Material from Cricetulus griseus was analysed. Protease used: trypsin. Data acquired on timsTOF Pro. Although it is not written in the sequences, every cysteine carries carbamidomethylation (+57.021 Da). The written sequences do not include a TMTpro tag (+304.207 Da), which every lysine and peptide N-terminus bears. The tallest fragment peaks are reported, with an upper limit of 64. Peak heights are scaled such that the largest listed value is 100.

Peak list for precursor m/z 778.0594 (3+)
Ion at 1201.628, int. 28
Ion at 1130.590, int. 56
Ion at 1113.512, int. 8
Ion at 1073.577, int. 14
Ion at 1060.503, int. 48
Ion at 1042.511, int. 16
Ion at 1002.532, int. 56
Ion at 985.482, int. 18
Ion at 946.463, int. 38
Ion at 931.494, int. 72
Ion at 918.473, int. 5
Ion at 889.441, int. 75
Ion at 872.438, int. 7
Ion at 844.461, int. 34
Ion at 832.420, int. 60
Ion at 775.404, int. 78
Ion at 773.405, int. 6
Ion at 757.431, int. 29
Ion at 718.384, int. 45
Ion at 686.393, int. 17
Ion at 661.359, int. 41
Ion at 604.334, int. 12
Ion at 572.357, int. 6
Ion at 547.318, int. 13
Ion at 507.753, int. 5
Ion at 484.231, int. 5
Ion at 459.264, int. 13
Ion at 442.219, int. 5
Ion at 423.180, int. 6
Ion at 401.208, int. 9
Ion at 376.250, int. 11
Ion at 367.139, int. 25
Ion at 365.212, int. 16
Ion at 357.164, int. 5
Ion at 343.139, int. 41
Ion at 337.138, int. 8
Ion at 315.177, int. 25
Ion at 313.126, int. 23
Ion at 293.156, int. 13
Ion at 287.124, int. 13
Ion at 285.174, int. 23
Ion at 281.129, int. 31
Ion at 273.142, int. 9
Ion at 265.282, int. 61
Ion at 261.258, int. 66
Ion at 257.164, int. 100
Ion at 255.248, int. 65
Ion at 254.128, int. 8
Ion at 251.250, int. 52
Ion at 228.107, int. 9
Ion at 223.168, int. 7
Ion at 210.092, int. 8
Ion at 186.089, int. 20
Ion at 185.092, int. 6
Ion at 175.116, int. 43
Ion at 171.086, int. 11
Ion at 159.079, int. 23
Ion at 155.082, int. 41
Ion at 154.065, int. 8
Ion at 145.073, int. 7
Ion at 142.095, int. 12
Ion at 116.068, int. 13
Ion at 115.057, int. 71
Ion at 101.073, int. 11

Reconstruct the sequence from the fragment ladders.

Precursor m/z 778.0594 at 3+ works out to 2331.156 Da neutral mass.

From the C-terminus, the y series, with water plus one proton (19.018) as its origin:
y1 175.116: +156.098 = R
y? 459.264: +284.148 = a gap, perhaps Q + R
y? 572.357: +113.093 = L/I
y? 686.393: +114.036 = N
y? 757.431: +71.038 = A
y? 844.461: +87.030 = S
y? 931.494: +87.033 = S
y? 1002.532: +71.038 = A
y? 1073.577: +71.045 = A
y? 1130.590: +57.013 = G
y? 1201.628: +71.038 = A
Delta (MH+ - last y): 1130.54 = unidentified residues

b series, N-terminal residue first, counted from a proton (1.007):
b1 376.250: +375.243 = A with the terminal +304.21
b? 547.318: +171.068 = a gap, perhaps G + N
b? 604.334: +57.016 = G
b? 661.359: +57.025 = G
b? 718.384: +57.025 = G
b? 775.404: +57.020 = G
b? 832.420: +57.016 = G
b? 889.441: +57.021 = G
b? 946.463: +57.022 = G
b? 1060.503: +114.040 = maybe N, or G + G

Given the precursor mass, the b ion at 1060.503 and the y ion at 1201.628 break bonds that are 71.04 apart: A

What the steps support is A[gap 171.068]GGGGGGG[gap 114.040]AAGAASSANL[gap 284.148]R; they leave the rest open. I and L are not distinguished.

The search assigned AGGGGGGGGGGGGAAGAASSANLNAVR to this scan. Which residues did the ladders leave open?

171.068 Da is GGG, whose residues add up to 171.064.
114.040 Da is GG, whose residues add up to 114.043.
284.148 Da is NAV, whose residues add up to 284.148.
The peptide's calculated mass is 2331.160 Da.

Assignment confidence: very high, 99%
Explained peaks: 175.116 (y1), 186.089 (internal-AN), 257.164 (y2-NH3), 376.250 (b1), 459.264 (y4), 547.318 (b4), 572.357 (y5), 604.334 (b5), 661.359 (b6), 686.393 (y6), 718.384 (b7), 757.431 (y7), 775.404 (b8), 832.420 (b9), 844.461 (y8), 889.441 (b10), 918.473 (a11), 931.494 (y9), 946.463 (b11), 985.482 (b12-H2O), 1002.532 (y10), 1042.511 (b13-H2O), 1060.503 (b13), 1073.577 (y11), 1130.590 (y12), 1201.628 (y13)